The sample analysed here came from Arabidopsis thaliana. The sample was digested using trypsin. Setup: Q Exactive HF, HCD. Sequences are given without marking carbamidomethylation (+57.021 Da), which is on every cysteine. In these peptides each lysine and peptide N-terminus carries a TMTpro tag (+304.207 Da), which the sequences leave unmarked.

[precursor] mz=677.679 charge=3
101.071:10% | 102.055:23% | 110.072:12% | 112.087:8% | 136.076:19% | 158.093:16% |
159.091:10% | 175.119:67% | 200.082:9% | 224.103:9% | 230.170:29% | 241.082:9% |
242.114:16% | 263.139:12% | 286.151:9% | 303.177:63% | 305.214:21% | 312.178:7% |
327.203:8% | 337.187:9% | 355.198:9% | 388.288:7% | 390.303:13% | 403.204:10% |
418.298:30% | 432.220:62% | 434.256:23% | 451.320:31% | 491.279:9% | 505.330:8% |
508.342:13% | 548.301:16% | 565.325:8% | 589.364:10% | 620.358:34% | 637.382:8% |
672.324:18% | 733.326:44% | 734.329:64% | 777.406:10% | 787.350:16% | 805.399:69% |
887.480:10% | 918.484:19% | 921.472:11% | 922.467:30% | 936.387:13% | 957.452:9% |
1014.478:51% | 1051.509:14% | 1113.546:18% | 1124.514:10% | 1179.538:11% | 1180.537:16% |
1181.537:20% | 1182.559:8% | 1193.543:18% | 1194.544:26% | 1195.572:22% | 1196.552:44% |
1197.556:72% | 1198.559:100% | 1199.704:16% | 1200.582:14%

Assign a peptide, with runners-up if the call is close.
EGGQELVGGLDCTVHR
Probability: 99%

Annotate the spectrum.
- 175.119: y1 +R
- 312.178: y2 +H
- 672.324: y5 +CTV
- 787.350: y6 +D
- 957.452: y8 +GL
- 1014.478: y9 +G
- 1113.546: y10 +V
- 434.256: b1 +E
- 491.279: b2 +G
- 548.301: b3 +G
- 805.399: b5 +QE
- 918.484: b6 +L
- 158.093: y1-NH3
- 777.406: a5
- 327.203: int LVGG
- 101.071: imm. Q
- 102.055: imm. E
- 110.072: imm. H
- 112.087: imm. R-NH3
- 305.214: tag ion